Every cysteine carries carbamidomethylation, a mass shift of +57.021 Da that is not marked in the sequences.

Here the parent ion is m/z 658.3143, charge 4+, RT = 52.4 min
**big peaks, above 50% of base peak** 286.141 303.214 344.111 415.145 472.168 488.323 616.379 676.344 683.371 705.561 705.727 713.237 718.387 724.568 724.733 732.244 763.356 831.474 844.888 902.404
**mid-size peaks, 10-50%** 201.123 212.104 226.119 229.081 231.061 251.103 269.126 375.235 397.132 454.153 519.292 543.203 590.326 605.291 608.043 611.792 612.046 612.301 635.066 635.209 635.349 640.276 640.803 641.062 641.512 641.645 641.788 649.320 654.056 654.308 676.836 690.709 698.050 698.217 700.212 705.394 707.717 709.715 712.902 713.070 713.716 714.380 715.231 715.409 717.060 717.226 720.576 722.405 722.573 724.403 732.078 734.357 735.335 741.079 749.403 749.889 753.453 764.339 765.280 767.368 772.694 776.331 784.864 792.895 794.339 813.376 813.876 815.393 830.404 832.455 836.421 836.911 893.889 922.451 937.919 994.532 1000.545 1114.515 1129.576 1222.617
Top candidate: not identified
Measured neutral mass: 2629.228 Da

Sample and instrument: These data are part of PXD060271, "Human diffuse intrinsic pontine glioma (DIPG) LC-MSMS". The sample analysed here came from Homo sapiens. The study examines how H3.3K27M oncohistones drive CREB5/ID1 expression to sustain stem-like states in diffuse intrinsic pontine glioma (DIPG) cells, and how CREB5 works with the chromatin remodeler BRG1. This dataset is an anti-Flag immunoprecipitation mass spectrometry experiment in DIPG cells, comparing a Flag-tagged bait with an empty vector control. The proteins were cleaved with trypsin. The instrument was Q Exactive HF, and the fragmentation method was HCD.